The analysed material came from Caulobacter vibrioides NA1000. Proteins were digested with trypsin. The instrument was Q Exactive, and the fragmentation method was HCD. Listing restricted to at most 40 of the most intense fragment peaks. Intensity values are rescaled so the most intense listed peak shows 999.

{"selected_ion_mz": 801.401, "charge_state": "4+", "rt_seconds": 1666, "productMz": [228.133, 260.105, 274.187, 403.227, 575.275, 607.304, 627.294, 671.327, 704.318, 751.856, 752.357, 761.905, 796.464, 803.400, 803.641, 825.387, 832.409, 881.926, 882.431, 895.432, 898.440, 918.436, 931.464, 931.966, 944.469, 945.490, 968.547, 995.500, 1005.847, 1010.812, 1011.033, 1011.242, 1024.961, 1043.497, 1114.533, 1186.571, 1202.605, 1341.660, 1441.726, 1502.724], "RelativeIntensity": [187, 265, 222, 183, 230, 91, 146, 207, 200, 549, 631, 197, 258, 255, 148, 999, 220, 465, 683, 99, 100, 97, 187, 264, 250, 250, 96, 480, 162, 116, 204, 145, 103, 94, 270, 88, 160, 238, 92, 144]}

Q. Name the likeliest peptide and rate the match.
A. GMALNLERDNVGAVIFGQDQEIKEGDEVR
Probability correct: 0.99
Close rivals: none in contention

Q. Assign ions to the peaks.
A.
mz,ion
228.13,internal LN
260.11,b3
274.19,y2
403.23,y3
575.28,y5
607.30,b11 2+
627.29,b12-NH3 2+
671.33,b13 2+
704.32,y6
751.86,y13 2+
752.36,y13 2+ iso1
825.39,y14 2+
832.41,y7
881.93,y15 2+
882.43,y15 2+ iso1
931.46,y16 2+
931.97,y16 2+ iso1
945.49,y8
995.50,y18 2+
1114.53,b10
1202.61,y10
1341.66,b13
1502.72,y13

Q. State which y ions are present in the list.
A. y2, y3, y5, y6, y7, y8, y10, y13, y14, y15, y16 and y18.

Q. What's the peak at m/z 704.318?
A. What appears at m/z 704.318 is y6, namely the last 6 residues (EGDEVR), charge 1+.

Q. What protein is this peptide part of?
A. ATP synthase subunit alpha (atpA, B8H5I2), residues 62 to 90.

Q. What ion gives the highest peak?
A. What appears at m/z 825.387 is y14 2+, namely the last 14 residues (FGQDQEIKEGDEVR), charge 2+.